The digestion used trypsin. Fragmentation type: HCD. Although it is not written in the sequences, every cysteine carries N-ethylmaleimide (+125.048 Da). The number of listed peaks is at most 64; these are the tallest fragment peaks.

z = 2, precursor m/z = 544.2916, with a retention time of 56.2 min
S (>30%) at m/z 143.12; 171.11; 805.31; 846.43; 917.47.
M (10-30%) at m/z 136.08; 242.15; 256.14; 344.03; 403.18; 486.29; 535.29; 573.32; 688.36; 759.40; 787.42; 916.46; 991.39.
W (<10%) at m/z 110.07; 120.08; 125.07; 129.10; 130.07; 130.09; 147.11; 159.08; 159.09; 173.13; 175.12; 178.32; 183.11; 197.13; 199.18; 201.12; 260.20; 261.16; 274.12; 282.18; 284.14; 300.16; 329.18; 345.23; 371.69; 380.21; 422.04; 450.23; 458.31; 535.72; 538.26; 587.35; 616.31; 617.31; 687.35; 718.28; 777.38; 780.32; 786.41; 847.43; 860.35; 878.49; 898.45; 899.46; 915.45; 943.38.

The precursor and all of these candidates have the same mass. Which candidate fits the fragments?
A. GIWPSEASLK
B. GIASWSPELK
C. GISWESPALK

Option B, GIASWSPELK. Matched b and y ion counts: 4 for A, 11 for B and 4 for C.

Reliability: firm
Ions assigned: 129.10 = y1-18, 130.09 = y1-17, 143.12 = a2, 147.11 = y1, 159.08 = internal AS, 159.09 = Imm-W, 171.11 = b2, 242.15 = b3, 260.20 = y2, 274.12 = internal SW, 329.18 = b4, 371.69 = y6-17^2, 380.21 = y6^2, 450.23 = y8-18^2, 486.29 = y4, 535.29 = parent-18^2, 573.32 = y5, 759.40 = y6, 846.43 = y7, 899.46 = y8-18, 917.47 = y8